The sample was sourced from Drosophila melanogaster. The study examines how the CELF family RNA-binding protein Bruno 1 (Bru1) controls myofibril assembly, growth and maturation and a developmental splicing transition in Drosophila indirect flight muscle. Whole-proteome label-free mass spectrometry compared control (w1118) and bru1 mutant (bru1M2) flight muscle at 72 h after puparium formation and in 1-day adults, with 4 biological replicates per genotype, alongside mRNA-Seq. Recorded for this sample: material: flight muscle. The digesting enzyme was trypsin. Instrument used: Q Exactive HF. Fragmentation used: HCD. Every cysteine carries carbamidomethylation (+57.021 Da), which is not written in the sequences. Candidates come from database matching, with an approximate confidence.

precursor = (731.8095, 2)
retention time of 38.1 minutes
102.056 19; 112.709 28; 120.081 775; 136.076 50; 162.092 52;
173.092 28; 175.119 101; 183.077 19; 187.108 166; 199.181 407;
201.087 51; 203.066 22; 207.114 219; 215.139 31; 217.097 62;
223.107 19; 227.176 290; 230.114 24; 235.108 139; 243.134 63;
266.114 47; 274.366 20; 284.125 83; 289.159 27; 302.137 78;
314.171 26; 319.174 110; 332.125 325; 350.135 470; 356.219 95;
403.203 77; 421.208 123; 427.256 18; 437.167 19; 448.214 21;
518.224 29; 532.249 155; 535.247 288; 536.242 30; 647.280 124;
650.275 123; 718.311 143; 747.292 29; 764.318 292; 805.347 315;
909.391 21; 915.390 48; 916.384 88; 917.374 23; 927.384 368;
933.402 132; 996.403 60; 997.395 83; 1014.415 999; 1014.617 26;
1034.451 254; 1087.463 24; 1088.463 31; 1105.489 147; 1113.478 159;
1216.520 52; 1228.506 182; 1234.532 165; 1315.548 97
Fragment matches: 102.056: E immonium | 120.081: F immonium | 136.076: Y immonium | 175.119: y1 | 187.108: internal VS | 203.066: internal SD | 207.114: a2 | 217.097: b2-H2O | 235.108: b2 | 284.125: internal SDV-H2O | 302.137: internal SDV | 319.174: y3 | 332.125: b3-H2O | 350.135: b3 | 448.214: y4 | 518.224: b5-H2O | 535.247: y5 | 536.242: b5 | 650.275: y6 | 747.292: y7-NH3 | 764.318: y7 | 927.384: y8 | 996.403: y9-H2O | 997.395: b9-H2O | 1014.415: y9 | 1113.478: y10 | 1228.506: y11 | 1315.548: y12
Candidate: FSDVSYNDSEGSR
Confidence in the match: 0.99
Elemental formula: C60H87N17O26
Calculated monoisotopic mass: 1461.6008 Da
Precursor mass error: +2.5 ppm
Matched intensity: 63%
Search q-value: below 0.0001
Measured neutral mass: 1461.604 Da
Order not fixed by the main ion series: G11-S12
Likely also present: LLEATQSADENNR/2 at m/z 730.85, with 227.176: b2 | 289.159: y2 | 356.219: b3 | 403.203: y3 | 427.256: b4 | 532.249: y4 | 647.280: y5 | 718.311: y6 | 805.347: y7 | 933.402: y8 | 1034.451: y9 | 1105.489: y10 | 1234.532: y11